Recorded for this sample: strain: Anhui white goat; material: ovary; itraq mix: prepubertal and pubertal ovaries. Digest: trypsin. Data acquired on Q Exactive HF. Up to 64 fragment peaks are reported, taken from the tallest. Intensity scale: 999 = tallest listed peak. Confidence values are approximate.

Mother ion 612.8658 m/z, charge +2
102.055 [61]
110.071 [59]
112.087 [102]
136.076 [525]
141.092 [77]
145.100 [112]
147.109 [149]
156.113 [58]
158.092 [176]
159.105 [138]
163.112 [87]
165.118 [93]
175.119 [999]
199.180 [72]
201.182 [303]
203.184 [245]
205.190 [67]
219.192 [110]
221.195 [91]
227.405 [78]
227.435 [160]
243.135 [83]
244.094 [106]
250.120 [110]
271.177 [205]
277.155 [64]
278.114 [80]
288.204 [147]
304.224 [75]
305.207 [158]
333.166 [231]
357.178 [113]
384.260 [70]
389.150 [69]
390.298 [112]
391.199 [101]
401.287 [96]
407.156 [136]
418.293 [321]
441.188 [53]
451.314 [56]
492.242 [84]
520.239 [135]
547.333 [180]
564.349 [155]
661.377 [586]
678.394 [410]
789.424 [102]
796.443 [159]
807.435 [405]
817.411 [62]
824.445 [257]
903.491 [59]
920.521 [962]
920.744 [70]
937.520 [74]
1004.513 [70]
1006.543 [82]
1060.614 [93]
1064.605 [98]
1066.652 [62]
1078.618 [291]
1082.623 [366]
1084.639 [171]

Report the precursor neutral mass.
1223.717 Da, which is the difference m/z − 1.00728 multiplied by 2.

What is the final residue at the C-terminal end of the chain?
The residue is arginine (R).

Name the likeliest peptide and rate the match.
[iTRAQ8plex]-IENYLLR 0.99

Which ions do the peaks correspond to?
- 175.119: y1
- 288.204: y2
- 401.287: y3
- 564.349: y4
- 678.394: y5
- 807.435: y6
- 418.293: b1
- 547.333: b2
- 661.377: b3
- 824.445: b4
- 937.520: b5
- 158.092: y1-NH3
- 271.177: y2-NH3
- 384.260: y3-NH3
- 789.424: y6-H2O
- 390.298: a1
- 244.094: internal EN
- 250.120: internal NY-CO
- 277.155: internal YL
- 278.114: internal NY
- 391.199: internal NYL
- 407.156: internal ENY
- 520.239: internal ENYL
- 102.055: imm(E)
- 112.087: imm(R-NH3)
- 136.076: imm(Y)

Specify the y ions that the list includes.
y1, y2, y3, y4, y5 and y6.